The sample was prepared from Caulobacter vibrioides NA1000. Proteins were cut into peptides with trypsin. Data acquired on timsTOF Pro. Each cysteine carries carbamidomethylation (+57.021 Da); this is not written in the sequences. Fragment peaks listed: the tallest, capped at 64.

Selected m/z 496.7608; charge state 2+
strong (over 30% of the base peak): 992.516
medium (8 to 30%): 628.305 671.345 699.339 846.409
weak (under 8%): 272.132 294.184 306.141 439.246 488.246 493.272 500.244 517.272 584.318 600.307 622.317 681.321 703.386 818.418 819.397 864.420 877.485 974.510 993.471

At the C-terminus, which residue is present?
K, that is, lysine.

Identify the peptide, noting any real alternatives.
DRVEQAFK
Match confidence: 0.99

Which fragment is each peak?
prec 992.516
b6 699.339
b7 846.409
a6 671.345
b5 628.305
b4 500.244
y7 877.485
y7^2 439.246
b2 272.132
prec-17^2 488.246
a5 600.307
y5 622.317
b6-18 681.321
b5-17^2 306.141
y4 493.272

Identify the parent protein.
Lipoprotein (CCNA_02379, A0A0H3CBX8), residues 148 to 155.